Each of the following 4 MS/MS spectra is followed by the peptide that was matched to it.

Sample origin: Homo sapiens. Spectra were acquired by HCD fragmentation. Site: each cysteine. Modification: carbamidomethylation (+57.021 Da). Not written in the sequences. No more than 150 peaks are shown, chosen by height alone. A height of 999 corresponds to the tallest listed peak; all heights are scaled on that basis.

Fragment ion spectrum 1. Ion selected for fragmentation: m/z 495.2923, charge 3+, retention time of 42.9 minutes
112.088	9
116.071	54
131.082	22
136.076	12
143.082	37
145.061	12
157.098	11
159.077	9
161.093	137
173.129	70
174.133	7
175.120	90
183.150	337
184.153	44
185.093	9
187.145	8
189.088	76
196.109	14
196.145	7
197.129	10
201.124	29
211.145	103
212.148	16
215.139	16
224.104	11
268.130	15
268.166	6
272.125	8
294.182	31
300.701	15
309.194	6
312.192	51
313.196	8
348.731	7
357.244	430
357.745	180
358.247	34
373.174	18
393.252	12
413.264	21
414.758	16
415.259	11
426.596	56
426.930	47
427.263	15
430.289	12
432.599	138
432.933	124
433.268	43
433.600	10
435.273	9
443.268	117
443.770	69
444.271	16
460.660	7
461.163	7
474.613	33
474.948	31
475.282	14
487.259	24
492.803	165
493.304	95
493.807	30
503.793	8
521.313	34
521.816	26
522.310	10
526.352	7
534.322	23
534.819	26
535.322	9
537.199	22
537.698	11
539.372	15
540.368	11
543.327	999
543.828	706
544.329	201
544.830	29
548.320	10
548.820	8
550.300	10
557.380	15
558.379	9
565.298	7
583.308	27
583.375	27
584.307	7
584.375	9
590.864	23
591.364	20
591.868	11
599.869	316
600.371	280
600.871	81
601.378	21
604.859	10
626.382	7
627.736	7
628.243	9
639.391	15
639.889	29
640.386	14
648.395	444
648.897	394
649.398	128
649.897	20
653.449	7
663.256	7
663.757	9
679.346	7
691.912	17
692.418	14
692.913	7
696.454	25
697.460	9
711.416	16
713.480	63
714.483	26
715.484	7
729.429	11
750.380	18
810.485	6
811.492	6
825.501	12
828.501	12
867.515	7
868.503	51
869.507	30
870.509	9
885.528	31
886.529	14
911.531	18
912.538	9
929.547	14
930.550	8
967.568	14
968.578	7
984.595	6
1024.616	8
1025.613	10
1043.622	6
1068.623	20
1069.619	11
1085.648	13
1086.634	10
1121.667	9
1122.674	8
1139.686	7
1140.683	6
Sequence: TSPITVGDLGIVRR
Confidence: 0.99
Modified residues: none
Chemical formula: C64H114N20O20
Annotation:
112.088,imm(R-NH3)
157.098,internal VG
161.093,a2
173.129,internal TV-CO
174.133,internal TV-CO 13C
175.120,y1
183.150,internal PI-CO
184.153,internal PI-CO 13C
185.093,internal SP
187.145,internal IT-CO
189.088,b2
197.129,internal IT-H2O
201.124,internal TV
211.145,internal PI
212.148,internal PI 13C
215.139,internal IT
268.130,b3-H2O
272.125,internal VGD
294.182,internal PIT-H2O
300.701,y5++
312.192,internal PIT
313.196,internal PIT 13C
348.731,y6-NH3++
357.244,y6++
357.745,y6++ 13C
358.247,y6++ 13C2
373.174,internal TVGD
413.264,y3-NH3
414.758,y7++
415.259,y7++ 13C
430.289,y3
432.599,y12+++
432.933,y12+++ 13C
433.268,y12+++ 13C2
433.600,y12+++ 13C3
443.268,y8++
443.770,y8++ 13C
444.271,y8++ 13C2
492.803,y9++
493.304,y9++ 13C
493.807,y9++ 13C2
526.352,y4-NH3
534.322,y10-H2O++
534.819,y10-H2O++ 13C
535.322,y10-H2O++ 13C2
543.327,y10++
543.828,y10++ 13C
544.329,y10++ 13C2
544.830,y10++ 13C3
583.308,internal PITVGD
583.375,y5-NH3
584.307,internal PITVGD 13C
584.375,y5-NH3 13C
590.864,y11-H2O++
591.364,y11-H2O++ 13C
591.868,y11-H2O++ 13C2
599.869,y11++
600.371,y11++ 13C
600.871,y11++ 13C2
601.378,y11++ 13C3
639.391,y12-H2O++
648.395,y12++
648.897,y12++ 13C
649.398,y12++ 13C2
649.897,y12++ 13C3
691.912,y13++
692.418,y13++ 13C
696.454,y6-NH3
697.460,y6-NH3 13C
713.480,y6
714.483,y6 13C
715.484,y6 13C2
828.501,y7
867.515,y8-H2O
868.503,y8-NH3
869.507,y8-NH3 13C
870.509,y8-NH3 13C2
885.528,y8
886.529,y8 13C
967.568,y9-NH3
968.578,y9-NH3 13C
984.595,y9
1068.623,y10-NH3
1069.619,y10-NH3 13C
1085.648,y10

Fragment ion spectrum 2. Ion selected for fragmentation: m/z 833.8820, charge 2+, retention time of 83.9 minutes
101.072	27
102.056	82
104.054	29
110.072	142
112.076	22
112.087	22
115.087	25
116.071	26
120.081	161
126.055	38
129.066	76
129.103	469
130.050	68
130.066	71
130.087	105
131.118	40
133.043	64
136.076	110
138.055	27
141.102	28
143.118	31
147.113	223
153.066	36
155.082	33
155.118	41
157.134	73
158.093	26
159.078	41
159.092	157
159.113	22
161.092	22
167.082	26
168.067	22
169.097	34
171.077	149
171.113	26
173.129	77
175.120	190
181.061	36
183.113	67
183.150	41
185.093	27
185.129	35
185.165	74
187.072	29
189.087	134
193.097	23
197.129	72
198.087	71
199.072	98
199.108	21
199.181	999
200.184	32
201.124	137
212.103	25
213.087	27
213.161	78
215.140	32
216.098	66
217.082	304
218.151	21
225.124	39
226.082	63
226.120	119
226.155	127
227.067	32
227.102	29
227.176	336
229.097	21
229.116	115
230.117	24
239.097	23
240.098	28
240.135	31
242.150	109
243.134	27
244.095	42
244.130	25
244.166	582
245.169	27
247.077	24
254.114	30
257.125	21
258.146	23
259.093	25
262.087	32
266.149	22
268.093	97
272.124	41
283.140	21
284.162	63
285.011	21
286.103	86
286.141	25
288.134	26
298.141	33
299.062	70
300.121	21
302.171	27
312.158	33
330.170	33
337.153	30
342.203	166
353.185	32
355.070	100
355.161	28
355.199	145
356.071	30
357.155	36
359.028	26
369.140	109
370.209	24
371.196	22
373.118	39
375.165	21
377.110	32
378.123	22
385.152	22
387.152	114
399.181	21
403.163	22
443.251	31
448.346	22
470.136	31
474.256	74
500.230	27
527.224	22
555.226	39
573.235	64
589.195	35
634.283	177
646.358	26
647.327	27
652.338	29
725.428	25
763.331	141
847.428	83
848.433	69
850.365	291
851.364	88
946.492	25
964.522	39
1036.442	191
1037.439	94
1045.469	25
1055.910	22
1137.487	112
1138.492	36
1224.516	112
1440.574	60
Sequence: LLDTSTWSECTEPK
Confidence: 0.99
Modified residues: only the fixed ones
Chemical formula: C71H111N17O27S
Annotation:
102.056,imm(E)
129.103,y1-H2O
130.087,y1-NH3
133.043,imm(C(cam))
147.113,y1
159.092,imm(W)
161.092,internal TS-CO
171.077,internal TS-H2O
189.087,internal TS
199.072,internal DT-H2O
199.108,internal EP-CO
199.181,a2
200.184,a2 13C
217.082,internal DT
226.155,y2-H2O
227.102,internal EP
227.176,b2
244.166,y2
245.169,y2 13C
262.087,internal CT
288.134,internal TW
342.203,b3
355.199,y3-H2O
357.155,internal STW-H2O
375.165,internal STW
377.110,internal SEC
385.152,internal WSE-H2O
403.163,internal WSE
443.251,b4
474.256,y4
634.283,y5
763.331,y6
850.365,y7
851.364,y7 13C
1036.442,y8
1037.439,y8 13C
1137.487,y9
1138.492,y9 13C
1224.516,y10

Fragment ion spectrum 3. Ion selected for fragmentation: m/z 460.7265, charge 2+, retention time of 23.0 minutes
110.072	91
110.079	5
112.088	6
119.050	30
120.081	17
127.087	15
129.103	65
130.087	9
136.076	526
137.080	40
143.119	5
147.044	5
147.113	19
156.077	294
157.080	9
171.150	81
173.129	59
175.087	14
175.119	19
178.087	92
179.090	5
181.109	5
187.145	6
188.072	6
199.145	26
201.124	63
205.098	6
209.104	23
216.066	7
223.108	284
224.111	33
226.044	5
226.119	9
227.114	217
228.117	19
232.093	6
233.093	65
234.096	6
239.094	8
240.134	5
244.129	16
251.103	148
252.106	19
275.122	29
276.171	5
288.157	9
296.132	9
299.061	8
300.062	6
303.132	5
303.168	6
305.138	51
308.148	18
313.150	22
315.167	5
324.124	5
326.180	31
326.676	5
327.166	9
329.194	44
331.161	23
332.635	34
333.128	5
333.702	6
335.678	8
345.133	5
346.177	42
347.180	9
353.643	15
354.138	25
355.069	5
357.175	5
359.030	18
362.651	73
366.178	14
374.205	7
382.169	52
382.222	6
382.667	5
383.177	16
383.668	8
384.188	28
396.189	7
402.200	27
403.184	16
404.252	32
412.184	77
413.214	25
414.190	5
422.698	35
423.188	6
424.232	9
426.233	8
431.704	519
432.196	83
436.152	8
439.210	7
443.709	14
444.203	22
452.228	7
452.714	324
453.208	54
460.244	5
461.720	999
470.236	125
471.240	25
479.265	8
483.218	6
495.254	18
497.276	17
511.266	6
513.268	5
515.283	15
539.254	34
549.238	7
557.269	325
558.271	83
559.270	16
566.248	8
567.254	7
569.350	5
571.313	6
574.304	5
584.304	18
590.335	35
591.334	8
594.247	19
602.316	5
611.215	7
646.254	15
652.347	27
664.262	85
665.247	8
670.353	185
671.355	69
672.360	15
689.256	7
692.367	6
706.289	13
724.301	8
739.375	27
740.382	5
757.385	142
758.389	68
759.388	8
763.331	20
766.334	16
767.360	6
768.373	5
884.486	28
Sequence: YSLSGSVAH
Confidence: 0.99
Modified residues: none
Chemical formula: C40H61N11O14
Annotation:
110.072,imm(H)
136.076,imm(Y)
137.080,imm(Y) 13C
156.077,y1
157.080,y1 13C
173.129,internal SL-CO
201.124,internal SL
209.104,y2-H2O
223.108,a2
224.111,a2 13C
226.119,internal GSV-H2O
227.114,y2
228.117,y2 13C
232.093,internal SGS
233.093,b2-H2O
234.096,b2-H2O 13C
244.129,internal GSV
251.103,b2
252.106,b2 13C
288.157,internal SLS
315.167,internal GSVA
326.180,y3
326.676,y7-H2O++
331.161,internal SGSV
335.678,y7++
346.177,b3-H2O
347.180,b3-H2O 13C
413.214,y4
452.228,y5-H2O
470.236,y5
471.240,y5 13C
539.254,y6-H2O
557.269,y6
558.271,y6 13C
559.270,y6 13C2
652.347,y7-H2O
670.353,y7
671.355,y7 13C
672.360,y7 13C2
739.375,y8-H2O
740.382,y8-H2O 13C
757.385,y8
758.389,y8 13C
759.388,y8 13C2

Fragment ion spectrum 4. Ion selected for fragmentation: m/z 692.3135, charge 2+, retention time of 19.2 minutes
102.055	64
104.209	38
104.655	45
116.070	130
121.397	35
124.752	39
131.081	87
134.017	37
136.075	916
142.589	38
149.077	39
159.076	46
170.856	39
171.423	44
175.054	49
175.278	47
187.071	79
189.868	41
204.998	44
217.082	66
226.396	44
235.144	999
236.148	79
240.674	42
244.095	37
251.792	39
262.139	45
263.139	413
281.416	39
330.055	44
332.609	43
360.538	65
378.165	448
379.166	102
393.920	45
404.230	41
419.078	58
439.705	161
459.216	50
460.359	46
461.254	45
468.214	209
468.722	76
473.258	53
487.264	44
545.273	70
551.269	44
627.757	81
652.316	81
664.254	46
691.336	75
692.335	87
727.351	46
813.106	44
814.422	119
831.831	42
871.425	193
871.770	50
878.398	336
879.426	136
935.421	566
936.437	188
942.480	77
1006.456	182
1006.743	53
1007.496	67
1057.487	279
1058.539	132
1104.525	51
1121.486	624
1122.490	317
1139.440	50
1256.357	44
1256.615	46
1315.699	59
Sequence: YVDAGPETM[Oxidation]TQR
Confidence: 0.99
Modified residues: oxidation on M9
Chemical formula: C57H90N16O22S
Annotation:
102.055,imm(E)
136.075,imm(Y)
159.076,internal DA-CO
187.071,internal DA
235.144,a2
236.148,a2 13C
263.139,b2
378.165,b3
379.166,b3 13C
404.230,y3
439.705,y7++
459.216,y8-H2O++
468.214,y8++
487.264,y4-CH4SO
652.316,y5
871.425,y8-CH4SO
878.398,y7
935.421,y8
1006.456,y9
1057.487,y10-CH4SO
1121.486,y10
1122.490,y10 13C